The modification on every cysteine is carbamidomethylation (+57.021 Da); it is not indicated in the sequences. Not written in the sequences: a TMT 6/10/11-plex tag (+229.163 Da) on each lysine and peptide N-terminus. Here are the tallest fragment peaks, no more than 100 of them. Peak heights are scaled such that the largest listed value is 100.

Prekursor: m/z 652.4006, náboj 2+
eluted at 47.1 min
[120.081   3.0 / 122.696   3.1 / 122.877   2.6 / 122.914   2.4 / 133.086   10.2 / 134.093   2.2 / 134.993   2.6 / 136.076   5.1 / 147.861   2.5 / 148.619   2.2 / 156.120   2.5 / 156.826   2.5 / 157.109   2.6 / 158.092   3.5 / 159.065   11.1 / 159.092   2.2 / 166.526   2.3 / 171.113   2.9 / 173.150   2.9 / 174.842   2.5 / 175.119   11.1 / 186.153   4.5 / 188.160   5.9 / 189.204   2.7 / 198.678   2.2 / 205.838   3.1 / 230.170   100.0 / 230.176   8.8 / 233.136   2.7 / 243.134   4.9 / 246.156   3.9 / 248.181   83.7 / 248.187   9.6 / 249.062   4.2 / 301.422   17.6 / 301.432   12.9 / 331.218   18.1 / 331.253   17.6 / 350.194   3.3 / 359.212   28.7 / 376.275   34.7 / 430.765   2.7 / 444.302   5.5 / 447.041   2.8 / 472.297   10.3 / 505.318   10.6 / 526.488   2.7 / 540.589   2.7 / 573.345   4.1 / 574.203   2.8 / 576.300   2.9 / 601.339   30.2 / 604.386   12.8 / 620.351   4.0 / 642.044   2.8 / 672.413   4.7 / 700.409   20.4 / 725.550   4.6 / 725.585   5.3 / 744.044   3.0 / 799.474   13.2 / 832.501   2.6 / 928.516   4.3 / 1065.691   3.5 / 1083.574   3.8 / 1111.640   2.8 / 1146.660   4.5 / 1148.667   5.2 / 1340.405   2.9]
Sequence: ELEVVEK (0.98)
Modifications: only the fixed ones
Chemical formula: C53[13C]8H104N10[15N]2O18
Calculated monoisotopic mass: 1302.7801 Da
Precursor mass error: +5.0 ppm
Matched intensity: 48%
Bond coverage: 6 of 6
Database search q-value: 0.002
Protein match: Microtubule cross-linking factor 2 (Mtcl2, E1U8D0)
Protein's organism: Mus musculus
Precursor neutral mass: 1302.787 Da
Order taken from the database: none
Peak annotations:
ion	m/z
y1 +K	376.275
y2 +E	505.318
y3 +V	604.386
y5 +EV	832.501
b1 +E	359.212
b2 +L	472.297
b3 +E	601.339
b4 +V	700.409
b5 +V	799.474
b6 +E	928.516
a1	331.218
a2	444.302
a3	573.345
a4	672.413
tag ion	230.170

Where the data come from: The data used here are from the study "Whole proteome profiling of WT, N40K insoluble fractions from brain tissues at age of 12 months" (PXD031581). The sample was sourced from Mus musculus. Sample conditions: run type: fraction series; material: hippocampus; time: 12 months of age; extract: RIPA-insoluble fraction (8 M urea, 2% SDS); tmt mix: wild type and N40K transgenic; fraction: 30. Protease for the digest: trypsin. Setup: Q Exactive HF, HCD.